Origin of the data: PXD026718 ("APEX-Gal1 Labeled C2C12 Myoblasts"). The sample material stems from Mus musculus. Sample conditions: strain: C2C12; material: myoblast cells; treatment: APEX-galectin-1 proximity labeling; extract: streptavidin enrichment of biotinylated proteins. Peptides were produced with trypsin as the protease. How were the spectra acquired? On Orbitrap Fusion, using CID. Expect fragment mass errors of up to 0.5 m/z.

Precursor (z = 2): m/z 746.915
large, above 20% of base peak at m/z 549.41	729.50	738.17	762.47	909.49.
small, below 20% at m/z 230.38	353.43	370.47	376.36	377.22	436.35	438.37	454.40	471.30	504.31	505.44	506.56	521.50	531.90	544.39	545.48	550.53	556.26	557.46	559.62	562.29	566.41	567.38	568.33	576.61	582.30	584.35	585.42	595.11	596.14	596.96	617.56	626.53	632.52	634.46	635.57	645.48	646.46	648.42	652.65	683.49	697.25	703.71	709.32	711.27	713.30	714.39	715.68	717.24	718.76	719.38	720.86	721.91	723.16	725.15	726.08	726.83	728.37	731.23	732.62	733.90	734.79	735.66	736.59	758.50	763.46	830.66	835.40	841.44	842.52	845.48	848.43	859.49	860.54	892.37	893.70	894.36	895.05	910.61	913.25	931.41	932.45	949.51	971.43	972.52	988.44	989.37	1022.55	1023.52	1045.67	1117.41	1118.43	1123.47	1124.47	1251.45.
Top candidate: QLQTLFQEEK(tmt)
Reliability: near certain, 99%
Also possible: none found
PTMs: a TMT 6/10/11-plex tag on K10
Calculated mass: 1491.8136 Da
Matched intensity: 53%
Bond coverage: 7 of 9
Protein: UDP-glucose:glycoprotein glucosyltransferase 1 (Uggt1, Q6P5E4)
Observed mass: 1491.815 Da
Peak assignments:
  376.36 y1
  505.44 y2
  634.46 y3
  762.47 y4
  909.49 y5
  1022.55 y6
  626.53 y8(2+)
  471.30 b4
  584.35 b5
  731.23 b6
  859.49 b7
  988.44 b8
  454.40 b4-NH3
  566.41 b5-H2O
  567.38 b5-NH3
  714.39 b6-NH3
  841.44 b7-H2O
  842.52 b7-NH3
  971.43 b8-NH3
  556.26 a5
  738.17 parent-H2O(2+)
  377.22 y1+i
  506.56 y2+i
  568.33 b5-NH3+i
  585.42 b5+i
  635.57 y3+i
  763.46 y4+i
  860.54 b7+i
  910.61 y5+i
  1023.52 y6+i